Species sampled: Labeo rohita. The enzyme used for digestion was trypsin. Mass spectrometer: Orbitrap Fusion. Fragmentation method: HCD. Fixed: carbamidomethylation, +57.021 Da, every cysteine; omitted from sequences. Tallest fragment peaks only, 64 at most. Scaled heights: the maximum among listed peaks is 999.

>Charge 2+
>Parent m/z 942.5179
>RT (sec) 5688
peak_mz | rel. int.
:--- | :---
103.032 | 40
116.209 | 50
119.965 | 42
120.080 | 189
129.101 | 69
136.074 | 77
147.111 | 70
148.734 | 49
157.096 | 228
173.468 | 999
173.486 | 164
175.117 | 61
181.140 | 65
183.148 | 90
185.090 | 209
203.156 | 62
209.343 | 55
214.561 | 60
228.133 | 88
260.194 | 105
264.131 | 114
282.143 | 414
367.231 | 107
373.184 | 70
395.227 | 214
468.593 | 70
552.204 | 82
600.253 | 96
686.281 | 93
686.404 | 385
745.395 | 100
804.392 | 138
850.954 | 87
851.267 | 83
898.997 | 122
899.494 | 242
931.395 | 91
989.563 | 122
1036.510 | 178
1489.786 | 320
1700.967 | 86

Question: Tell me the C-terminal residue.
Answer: Residue: lysine (K).

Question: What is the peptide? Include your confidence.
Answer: SPPLPFQQFGVPLSELK
Estimated confidence: near certain

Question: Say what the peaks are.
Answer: 120.080 [immonium F], 129.101 [y1-H2O], 147.111 [y1], 157.096 [a2], 185.090 [b2], 260.194 [y2], 264.131 [b3-H2O], 282.143 [b3], 367.231 [a4], 373.184 [int(PFQ)], 395.227 [b4], 686.404 [y6], 745.395 [y13++], 898.997 [y16++], 899.494 [y16++ M+1], 989.563 [y9], 1489.786 [y13]

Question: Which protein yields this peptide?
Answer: Prothrombin (ROHU_026980, A0A498MAL1), residues 733 to 749 (not unique: other genes encoding it, 1).